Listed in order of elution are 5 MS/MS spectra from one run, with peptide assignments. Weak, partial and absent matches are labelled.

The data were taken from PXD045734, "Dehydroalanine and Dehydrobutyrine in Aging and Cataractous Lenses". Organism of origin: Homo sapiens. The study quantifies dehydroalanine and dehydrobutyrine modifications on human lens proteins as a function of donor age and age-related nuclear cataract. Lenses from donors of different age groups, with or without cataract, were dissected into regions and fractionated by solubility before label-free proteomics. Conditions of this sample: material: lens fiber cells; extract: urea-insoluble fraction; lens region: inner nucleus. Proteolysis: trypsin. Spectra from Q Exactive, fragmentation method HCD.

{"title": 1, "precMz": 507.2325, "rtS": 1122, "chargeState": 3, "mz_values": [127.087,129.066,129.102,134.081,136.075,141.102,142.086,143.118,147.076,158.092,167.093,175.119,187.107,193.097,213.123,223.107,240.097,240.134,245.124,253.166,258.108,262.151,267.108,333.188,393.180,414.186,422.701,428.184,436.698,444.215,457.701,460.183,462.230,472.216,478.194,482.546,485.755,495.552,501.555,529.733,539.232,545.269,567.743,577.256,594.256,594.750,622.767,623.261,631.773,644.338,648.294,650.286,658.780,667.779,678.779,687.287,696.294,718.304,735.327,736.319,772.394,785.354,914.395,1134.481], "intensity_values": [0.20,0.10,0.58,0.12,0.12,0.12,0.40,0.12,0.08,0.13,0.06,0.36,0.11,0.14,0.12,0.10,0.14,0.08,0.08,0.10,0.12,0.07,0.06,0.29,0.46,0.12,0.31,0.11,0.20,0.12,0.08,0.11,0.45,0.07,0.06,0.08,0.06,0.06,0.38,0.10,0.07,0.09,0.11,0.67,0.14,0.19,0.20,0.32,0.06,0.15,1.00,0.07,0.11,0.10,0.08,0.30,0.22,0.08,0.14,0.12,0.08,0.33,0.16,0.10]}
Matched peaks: -
Possible sequences: no peptide assigned

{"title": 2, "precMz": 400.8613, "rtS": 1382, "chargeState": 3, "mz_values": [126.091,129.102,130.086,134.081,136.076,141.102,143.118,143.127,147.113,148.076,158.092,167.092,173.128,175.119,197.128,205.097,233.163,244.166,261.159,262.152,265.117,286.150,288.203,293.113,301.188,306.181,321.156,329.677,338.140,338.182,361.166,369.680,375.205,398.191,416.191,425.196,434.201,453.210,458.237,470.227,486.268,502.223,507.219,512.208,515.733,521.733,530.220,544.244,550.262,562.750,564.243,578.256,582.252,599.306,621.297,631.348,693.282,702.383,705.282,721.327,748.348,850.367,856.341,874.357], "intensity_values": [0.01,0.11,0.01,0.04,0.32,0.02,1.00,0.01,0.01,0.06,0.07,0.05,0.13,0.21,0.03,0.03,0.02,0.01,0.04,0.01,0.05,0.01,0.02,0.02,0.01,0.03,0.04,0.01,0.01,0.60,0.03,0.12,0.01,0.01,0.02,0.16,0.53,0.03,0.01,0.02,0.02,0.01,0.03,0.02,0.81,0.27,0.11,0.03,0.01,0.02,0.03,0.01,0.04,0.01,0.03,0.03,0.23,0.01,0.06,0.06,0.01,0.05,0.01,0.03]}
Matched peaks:
| m/z | ion |
|---|---|
| 143.12 | a(1) |
| 515.73 | y(7)²⁺ |
| 338.18 | y(2) |
| 434.20 | y(6)²⁺ |
| 136.08 | imm Y |
| 175.12 | y(1) |
| 425.20 | y(6)-H2O²⁺ |
| 369.68 | y(5)²⁺ |
| 530.22 | internal ERED |
| 158.09 | y(1)-NH3 |
| 721.33 | y(5)-NH3 |
| 850.37 | y(6)-NH3 |
| 265.12 | internal YE-CO |
| 582.25 | y(4) |
| 321.16 | y(2)-NH3 |
| 507.22 | y(7)-NH3²⁺ |
| 306.18 | a(2) |
| 361.17 | y(5)-NH3²⁺ |
| 564.24 | y(4)-H2O |
| 453.21 | y(3) |
| 293.11 | internal YE |
| 578.26 | internal YERE |
| 286.15 | internal ER |
Possible sequences:
1. [Carbamidomethyl]-LYEREDYR [0.75]

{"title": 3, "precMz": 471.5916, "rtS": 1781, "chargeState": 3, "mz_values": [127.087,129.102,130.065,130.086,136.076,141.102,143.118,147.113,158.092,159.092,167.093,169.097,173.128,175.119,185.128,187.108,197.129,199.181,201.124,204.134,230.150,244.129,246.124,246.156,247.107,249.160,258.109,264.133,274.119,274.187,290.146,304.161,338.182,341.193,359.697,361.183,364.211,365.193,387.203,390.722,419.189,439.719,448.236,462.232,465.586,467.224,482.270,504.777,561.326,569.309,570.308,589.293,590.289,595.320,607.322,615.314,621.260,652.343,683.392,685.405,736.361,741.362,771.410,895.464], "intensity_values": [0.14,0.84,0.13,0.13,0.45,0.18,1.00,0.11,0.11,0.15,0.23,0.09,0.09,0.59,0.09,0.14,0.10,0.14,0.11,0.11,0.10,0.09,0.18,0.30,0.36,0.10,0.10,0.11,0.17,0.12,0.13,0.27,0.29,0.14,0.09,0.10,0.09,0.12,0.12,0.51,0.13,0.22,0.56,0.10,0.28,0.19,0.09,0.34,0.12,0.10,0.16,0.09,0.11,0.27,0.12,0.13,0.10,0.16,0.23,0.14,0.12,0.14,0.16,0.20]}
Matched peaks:
| m/z | ion |
|---|---|
| 175.12 | y(1) |
| 448.24 | y(6)²⁺ |
| 390.72 | y(5)²⁺ |
| 136.08 | imm Y |
| 504.78 | y(7)²⁺ |
| 338.18 | y(2) |
| 465.59 | precursor-H2O³⁺ |
| 595.32 | y(4) |
| 439.72 | y(6)-NH3²⁺ |
| 895.46 | y(6) |
| 467.22 | y(3) |
| 274.12 | b(2)-H2O |
| 615.31 | b(5)-H2O |
| 387.20 | b(3)-H2O |
| 158.09 | y(1)-NH3 |
| 264.13 | a(2) |
Possible sequences:
1. QYLLDK[Carbamidomethyl]KEYR [0.40]
2. QYLLDKK[Carbamidomethyl]EYR [0.30]
The peaks do not settle the modification site.

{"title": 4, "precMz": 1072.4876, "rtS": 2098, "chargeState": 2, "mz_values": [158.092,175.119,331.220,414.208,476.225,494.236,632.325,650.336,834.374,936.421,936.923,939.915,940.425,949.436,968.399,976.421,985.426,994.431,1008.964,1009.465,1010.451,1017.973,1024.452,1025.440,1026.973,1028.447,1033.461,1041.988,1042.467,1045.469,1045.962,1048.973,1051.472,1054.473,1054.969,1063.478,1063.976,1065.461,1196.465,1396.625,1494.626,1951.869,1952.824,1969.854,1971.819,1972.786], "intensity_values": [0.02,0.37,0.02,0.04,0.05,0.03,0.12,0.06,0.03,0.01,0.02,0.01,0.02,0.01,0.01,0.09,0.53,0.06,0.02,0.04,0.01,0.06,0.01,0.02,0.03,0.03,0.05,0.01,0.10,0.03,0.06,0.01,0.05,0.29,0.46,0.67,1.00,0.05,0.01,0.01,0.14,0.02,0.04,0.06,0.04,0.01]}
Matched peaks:
| m/z | ion |
|---|---|
| 1063.98 | precursor-NH3²⁺ |
| 1063.48 | precursor-H2O²⁺ |
| 985.43 | b(17)²⁺ |
| 175.12 | y(1) |
| 1494.63 | b(13) |
| 632.33 | y(5)-H2O |
| 976.42 | b(17)-H2O²⁺ |
| 994.43 | y(17)²⁺ |
| 1969.85 | b(17) |
| 650.34 | y(5) |
| 476.23 | y(4)-H2O |
| 1952.82 | b(17)-NH3 |
| 414.21 | b(3) |
| 834.37 | b(7) |
| 494.24 | y(4) |
| 158.09 | y(1)-NH3 |
Possible sequences:
1. RAE[Carbamidomethyl]FSGEC[Carbamidomethyl]SNLADRGFDR [0.15]
2. [Carbamidomethyl]-RAEFSGEC[Carbamidomethyl]SNLADRGFDR [0.15]
The peaks do not settle the modification site.

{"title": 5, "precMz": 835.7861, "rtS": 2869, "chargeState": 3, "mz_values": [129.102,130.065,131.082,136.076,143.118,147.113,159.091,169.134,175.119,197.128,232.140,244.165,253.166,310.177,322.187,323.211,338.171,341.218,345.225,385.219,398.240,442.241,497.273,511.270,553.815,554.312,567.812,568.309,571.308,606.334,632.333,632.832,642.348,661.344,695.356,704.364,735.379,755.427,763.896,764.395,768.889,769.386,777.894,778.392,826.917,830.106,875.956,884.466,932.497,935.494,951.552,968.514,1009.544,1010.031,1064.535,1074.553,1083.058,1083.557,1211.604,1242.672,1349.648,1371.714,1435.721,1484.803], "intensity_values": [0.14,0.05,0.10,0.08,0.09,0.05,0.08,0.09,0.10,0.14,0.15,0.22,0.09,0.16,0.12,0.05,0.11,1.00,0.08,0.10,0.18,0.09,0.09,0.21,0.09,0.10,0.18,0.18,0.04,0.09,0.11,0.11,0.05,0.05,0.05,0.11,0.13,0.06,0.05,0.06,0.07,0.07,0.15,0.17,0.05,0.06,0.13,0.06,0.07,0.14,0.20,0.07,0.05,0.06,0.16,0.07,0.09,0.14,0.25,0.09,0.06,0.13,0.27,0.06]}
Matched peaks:
| m/z | ion |
|---|---|
| 341.22 | y(3) |
| 244.17 | y(2) |
| 511.27 | b(7)²⁺ |
| 951.55 | y(9) |
| 568.31 | b(8)²⁺ M+1 |
| 567.81 | b(8)²⁺ |
| 778.39 | b(12)²⁺ M+1 |
| 777.89 | b(12)²⁺ |
| 197.13 | internal PV |
| 1083.56 | b(18)²⁺ M+1 |
| 129.10 | y(1)-H2O |
| 875.96 | b(14)²⁺ |
| 1371.71 | y(13) |
| 632.83 | b(9)²⁺ M+1 |
| 704.36 | b(11)²⁺ |
| 632.33 | b(9)²⁺ |
| 169.13 | internal PV-CO |
| 1242.67 | y(12) |
| 1083.06 | b(18)²⁺ |
| 442.24 | b(3) |
| 253.17 | b(2)-NH3 |
| 159.09 | imm W |
| 932.50 | b(15)²⁺ |
| 769.39 | b(12)-NH3²⁺ |
| 1074.55 | b(18)-NH3²⁺ |
| 768.89 | b(12)-H2O²⁺ |
| 1010.03 | b(17)-NH3²⁺ |
| 1484.80 | y(14) |
| 755.43 | y(7) |
| 830.11 | precursor-NH3³⁺ |
| 884.47 | b(6) |
| 642.35 | y(6) |
| 695.36 | b(11)-H2O²⁺ |
| 147.11 | y(1) |
| 571.31 | y(5) |
Possible sequences:
1. LRD[Carbamidomethyl]KQWHLEGSFPVLATEPPK [0.25]
2. LRDK[Carbamidomethyl]QWHLEGSFPVLATEPPK [0.25]
3. LRDKQWH[Carbamidomethyl]LEGSFPVLATEPPK [0.15]
4. [Carbamidomethyl]-LRDKQWHLEGSFPVLATEPPK [0.10]
The peaks do not settle the modification site.